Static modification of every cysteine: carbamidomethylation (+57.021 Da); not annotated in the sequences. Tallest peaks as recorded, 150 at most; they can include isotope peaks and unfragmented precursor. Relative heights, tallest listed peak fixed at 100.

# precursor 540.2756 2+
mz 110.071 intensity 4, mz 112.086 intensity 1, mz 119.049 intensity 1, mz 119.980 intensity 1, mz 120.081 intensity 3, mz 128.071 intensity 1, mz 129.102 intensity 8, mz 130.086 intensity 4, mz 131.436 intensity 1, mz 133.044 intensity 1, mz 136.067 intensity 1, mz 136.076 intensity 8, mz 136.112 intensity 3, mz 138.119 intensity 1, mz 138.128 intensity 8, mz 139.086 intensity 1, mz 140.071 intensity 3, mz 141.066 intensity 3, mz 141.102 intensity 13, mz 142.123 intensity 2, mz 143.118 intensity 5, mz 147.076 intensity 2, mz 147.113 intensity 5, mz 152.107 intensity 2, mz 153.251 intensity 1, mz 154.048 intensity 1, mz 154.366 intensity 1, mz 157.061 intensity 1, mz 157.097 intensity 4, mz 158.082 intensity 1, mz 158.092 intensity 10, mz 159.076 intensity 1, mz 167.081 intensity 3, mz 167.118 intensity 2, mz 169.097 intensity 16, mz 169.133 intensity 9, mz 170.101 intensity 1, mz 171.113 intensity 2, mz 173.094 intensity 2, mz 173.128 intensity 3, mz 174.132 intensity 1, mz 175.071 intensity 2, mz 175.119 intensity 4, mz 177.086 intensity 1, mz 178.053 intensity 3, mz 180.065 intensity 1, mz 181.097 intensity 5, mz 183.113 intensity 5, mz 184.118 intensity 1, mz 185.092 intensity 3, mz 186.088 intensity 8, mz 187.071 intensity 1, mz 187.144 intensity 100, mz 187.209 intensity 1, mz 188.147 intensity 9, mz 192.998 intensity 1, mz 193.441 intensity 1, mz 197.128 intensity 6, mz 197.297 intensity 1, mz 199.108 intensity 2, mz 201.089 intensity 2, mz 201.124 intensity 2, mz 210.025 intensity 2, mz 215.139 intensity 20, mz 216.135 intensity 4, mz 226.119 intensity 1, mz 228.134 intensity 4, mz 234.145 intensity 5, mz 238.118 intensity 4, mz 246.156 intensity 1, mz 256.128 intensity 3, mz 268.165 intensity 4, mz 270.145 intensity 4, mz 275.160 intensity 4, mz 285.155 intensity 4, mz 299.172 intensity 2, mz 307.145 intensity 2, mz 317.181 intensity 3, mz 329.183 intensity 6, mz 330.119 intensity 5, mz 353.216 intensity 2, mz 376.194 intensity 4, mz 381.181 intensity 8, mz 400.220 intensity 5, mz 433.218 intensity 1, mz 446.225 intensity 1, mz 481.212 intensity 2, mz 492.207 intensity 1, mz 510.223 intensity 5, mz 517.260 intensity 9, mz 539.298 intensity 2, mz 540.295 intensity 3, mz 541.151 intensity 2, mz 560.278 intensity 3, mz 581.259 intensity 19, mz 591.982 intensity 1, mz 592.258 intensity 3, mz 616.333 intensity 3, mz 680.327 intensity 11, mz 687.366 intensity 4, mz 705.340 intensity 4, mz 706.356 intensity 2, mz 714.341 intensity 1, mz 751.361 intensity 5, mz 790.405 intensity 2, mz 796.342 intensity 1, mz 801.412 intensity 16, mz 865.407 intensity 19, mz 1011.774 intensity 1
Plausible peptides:
* TLNAVAEM[+15.9949]SK (prob. 99%)
Molecular formula: C44H78N12O17S | Monoisotopic mass: 1078.5329 Da | Error: +3.5 ppm | Intensity explained: 61% | Bond coverage: 8 of 9 | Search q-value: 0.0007 | Observed mass: 1078.537 Da | Order not shown by the fragments: T1-L2
Labelled peaks: 187.144 -> a2; 215.139 -> b2; 581.259 -> y5; 865.407 -> y8; 801.412 -> y8-CH4SO; 680.327 -> y6; 158.092 -> int(NA-CO); 188.147 -> a2 isotope; 517.260 -> y5-CH4SO; 186.088 -> int(NA); 129.102 -> y1-H2O; 381.181 -> y3; 329.183 -> b3; 197.128 -> b2-H2O; 751.361 -> y7; 147.113 -> y1; 234.145 -> y2; 400.220 -> b4; 510.223 -> y4; 143.118 -> int(AV-CO); 216.135 -> y2-H2O; 228.134 -> int(LN); 130.086 -> y1-NH3; 687.366 -> y7-CH4SO; 285.155 -> int(NAV); 317.181 -> y3-CH4SO; 616.333 -> y6-CH4SO; 299.172 -> int(LNA); 201.089 -> int(AE); 171.113 -> int(AV); 446.225 -> y4-CH4SO; 492.207 -> y4-H2O

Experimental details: Sampled organism(s): Synechococcus elongatus PCC 7942 = FACHB-805. The study looks for two-component signaling proteins in Synechococcus elongatus PCC 7942 that may sense sugar or energy status, using a strain engineered to export sucrose (CscB-SPS). Proximity labeling with APEX2 fused to RpaA, CikB, ManS or NblS mapped the protein interactors of each factor against the parent strain without the fusion. The runs here are combined search outputs for each bait-versus-control comparison. APEX2 proximity labeling with biotin phenol and H2O2, streptavidin enrichment, SDS-PAGE, in-gel trypsin digestion; nanoLC C18 with Easy-nLC 1000, Q Exactive, top-15 DDA with HCD. Sample details: strain: PCC 7942; material: cells; genotype: sucrose export strain (CscB-SPS); extract: streptavidin-enriched biotinylated proteins; comparison: ManS-APEX2 bait versus parent strain without fusion. Cleaved with trypsin. Run on Q Exactive. Fragment peaks have been charge-reduced to 1+ wherever their charge could be determined.